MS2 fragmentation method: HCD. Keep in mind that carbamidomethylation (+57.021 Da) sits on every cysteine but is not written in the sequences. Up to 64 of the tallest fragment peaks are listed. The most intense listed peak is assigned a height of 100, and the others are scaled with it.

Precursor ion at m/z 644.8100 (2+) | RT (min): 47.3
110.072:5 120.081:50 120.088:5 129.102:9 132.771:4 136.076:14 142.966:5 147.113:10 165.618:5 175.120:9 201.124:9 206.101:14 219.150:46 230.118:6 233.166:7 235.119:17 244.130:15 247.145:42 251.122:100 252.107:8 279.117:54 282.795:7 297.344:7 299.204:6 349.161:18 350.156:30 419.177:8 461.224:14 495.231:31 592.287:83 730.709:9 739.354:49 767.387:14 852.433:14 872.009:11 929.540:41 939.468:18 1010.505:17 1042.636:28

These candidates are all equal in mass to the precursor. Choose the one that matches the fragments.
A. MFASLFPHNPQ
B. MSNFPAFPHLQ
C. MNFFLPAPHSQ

Pick A, MFASLFPHNPQ.

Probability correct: 90%
Peak identities:
H immonium: 110.072
F immonium: 120.081
int. SL: 201.124
int. PH: 235.119
y2: 244.130
a2: 251.122
b2: 279.117
int. PHN: 349.161
b3: 350.156
b4-H2O: 419.177
y4: 495.231
y5: 592.287
y6: 739.354
y7: 852.433
y8: 939.468
y9: 1010.505